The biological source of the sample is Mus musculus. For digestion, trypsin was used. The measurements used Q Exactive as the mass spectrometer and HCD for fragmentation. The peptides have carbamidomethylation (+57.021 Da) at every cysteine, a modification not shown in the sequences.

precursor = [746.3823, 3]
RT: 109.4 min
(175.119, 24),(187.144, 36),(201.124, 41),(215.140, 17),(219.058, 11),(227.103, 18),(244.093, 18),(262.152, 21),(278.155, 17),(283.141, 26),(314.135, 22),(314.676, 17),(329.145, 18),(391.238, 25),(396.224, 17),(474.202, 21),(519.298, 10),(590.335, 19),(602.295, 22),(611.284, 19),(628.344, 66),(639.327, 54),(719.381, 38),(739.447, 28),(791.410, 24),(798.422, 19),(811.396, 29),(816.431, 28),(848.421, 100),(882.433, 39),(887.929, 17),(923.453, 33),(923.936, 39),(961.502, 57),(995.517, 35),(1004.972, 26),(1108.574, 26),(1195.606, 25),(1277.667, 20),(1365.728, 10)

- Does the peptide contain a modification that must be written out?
  No, none.

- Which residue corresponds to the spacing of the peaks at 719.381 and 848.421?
  gap=129.040; residue=glutamate (E); residue mass=129.043

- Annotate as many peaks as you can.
  y(2) = 278.155; y(3) = 391.238; y(4) = 519.298; y(5) = 590.335; y(6) = 719.381; y(7) = 848.421; y(8) = 961.502; y(9) = 1108.574; y(10) = 1195.606; b(2) = 215.140; b(8) = 816.431; b(8)-H2O = 798.422; a(2) = 187.144; internal PE = 227.103; internal SPE = 314.135; internal EAQ = 329.145; internal PGTMS = 474.202

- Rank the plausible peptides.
  TLKPGTMSPESFLEEAQIMK
Confidence in the match: secure, 99%
Competing matches: none in contention

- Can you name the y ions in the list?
  y2, y3, y4, y5, y6, y7, y8, y9 and y10.

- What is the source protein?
  Tyrosine-protein kinase Fyn (Fyn, P39688), residues 300 to 319.

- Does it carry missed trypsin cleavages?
  None present.